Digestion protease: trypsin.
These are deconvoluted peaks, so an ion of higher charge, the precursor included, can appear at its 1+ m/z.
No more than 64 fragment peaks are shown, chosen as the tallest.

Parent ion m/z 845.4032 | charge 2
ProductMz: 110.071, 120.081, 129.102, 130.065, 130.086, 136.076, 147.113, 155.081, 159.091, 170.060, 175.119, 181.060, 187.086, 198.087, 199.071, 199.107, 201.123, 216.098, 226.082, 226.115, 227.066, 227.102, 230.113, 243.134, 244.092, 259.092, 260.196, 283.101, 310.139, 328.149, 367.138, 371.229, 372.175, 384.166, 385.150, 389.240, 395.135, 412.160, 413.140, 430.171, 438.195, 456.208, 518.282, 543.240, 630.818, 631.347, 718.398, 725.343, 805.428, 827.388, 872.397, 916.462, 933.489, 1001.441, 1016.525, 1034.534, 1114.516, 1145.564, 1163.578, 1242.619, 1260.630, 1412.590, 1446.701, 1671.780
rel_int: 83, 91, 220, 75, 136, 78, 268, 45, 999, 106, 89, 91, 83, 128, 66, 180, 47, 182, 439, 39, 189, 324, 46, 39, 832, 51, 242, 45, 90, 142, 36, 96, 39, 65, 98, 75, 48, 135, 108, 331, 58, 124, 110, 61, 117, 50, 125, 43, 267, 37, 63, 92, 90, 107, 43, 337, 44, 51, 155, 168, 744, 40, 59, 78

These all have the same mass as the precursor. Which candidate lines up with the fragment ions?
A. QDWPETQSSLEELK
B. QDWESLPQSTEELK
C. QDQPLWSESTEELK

Answer: A

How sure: very high
Assignments: y1-H2O = 129.102; y1-NH3 = 130.086; y1 = 147.113; Imm-W = 159.091; PE-CO internal = 199.107; SL internal = 201.123; a2 = 216.098; b2-H2O = 226.082; b2-NH3 = 227.066; PE internal = 227.102; TQ internal = 230.113; LE internal = 243.134; b2 = 244.092; EE internal = 259.092; y2 = 260.196; PET-H2O internal = 310.139; PET internal = 328.149; y3-H2O = 371.229; LEE internal = 372.175; y3 = 389.240; b3-H2O = 412.160; b3-NH3 = 413.140; b3 = 430.171; PETQ internal = 456.208; y4 = 518.282; PETQS internal = 543.240; y11 2+ = 630.818; y6 = 718.398; y7 = 805.428; y8-NH3 = 916.462; y8 = 933.489; y9-H2O = 1016.525; y9 = 1034.534; y10-H2O = 1145.564; y10 = 1163.578; y11-H2O = 1242.619; y11 = 1260.630; b12-H2O = 1412.590; y12 = 1446.701